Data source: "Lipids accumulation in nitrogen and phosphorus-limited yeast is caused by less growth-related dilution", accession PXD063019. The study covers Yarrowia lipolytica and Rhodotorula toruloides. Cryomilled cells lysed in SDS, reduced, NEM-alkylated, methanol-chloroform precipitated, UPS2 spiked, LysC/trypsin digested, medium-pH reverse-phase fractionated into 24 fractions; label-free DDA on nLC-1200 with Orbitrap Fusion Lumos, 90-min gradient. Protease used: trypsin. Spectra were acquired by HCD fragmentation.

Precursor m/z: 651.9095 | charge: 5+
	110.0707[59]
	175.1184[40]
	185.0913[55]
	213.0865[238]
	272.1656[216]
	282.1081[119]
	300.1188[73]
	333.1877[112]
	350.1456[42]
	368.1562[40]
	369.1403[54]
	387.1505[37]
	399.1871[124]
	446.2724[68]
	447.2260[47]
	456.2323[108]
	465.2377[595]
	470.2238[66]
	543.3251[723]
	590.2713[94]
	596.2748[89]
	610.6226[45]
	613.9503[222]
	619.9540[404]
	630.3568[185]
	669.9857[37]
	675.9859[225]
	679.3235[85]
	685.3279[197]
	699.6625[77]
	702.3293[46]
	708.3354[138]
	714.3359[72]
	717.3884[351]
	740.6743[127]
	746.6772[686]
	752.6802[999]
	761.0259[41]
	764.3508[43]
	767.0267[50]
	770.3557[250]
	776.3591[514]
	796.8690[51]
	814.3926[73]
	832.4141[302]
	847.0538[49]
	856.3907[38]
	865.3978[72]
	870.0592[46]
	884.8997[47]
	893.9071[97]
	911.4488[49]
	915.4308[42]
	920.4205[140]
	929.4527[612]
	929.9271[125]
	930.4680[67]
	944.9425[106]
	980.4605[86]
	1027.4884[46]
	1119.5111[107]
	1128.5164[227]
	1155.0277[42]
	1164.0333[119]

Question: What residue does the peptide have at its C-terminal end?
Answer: It is arginine (R).

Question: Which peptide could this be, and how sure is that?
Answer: ETHGESARPSPTSSPAHGAPVSDAPDSSPISAR
Assignment confidence: 0.99

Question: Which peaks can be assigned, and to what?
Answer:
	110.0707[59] imm H
	175.1184[40] y1
	185.0913[55] int. PS
	213.0865[238] b2-18
	272.1656[216] y5(2+)
	282.1081[119] int. PDS-18
	300.1188[73] int. PDS
	333.1877[112] y3
	350.1456[42] b3-18
	368.1562[40] b3
	369.1403[54] unknown
	387.1505[37] int. PDSS
	399.1871[124] int. PVSD
	446.2724[68] y4
	447.2260[47] unknown
	456.2323[108] y9-18(2+)
	465.2377[595] y9(2+)
	470.2238[66] int. PSPTS
	543.3251[723] y5
	590.2713[94] unknown
	596.2748[89] b18(3+)
	610.6226[45] unknown
	613.9503[222] unknown
	619.9540[404] b19(3+)
	630.3568[185] y6
	669.9857[37] unknown
	675.9859[225] unknown
	679.3235[85] unknown
	685.3279[197] b21(3+)
	699.6625[77] unknown
	702.3293[46] unknown
	708.3354[138] unknown
	714.3359[72] b22(3+)
	717.3884[351] y7
	740.6743[127] unknown
	746.6772[686] unknown
	752.6802[999] b23(3+)
	761.0259[41] unknown
	764.3508[43] unknown
	767.0267[50] unknown
	770.3557[250] unknown
	776.3591[514] b24(3+)
	796.8690[51] b16(2+)
	814.3926[73] unknown
	832.4141[302] y8
	847.0538[49] b26(3+)
	856.3907[38] b17-18(2+)
	865.3978[72] b17(2+)
	870.0592[46] unknown
	884.8997[47] b18-18(2+)
	893.9071[97] b18(2+)
	911.4488[49] y9-18
	915.4308[42] unknown
	920.4205[140] b19-18(2+)
	929.4527[612] unknown
	929.9271[125] unknown
	930.4680[67] unknown
	944.9425[106] unknown
	980.4605[86] unknown
	1027.4884[46] b21(2+)
	1119.5111[107] b23-18(2+)
	1128.5164[227] b23(2+)
	1155.0277[42] b24-18(2+)
	1164.0333[119] b24(2+)

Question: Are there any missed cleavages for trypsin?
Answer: Zero missed sites.

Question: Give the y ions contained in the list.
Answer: y1, y3, y4, y5, y6, y7, y8 and y9.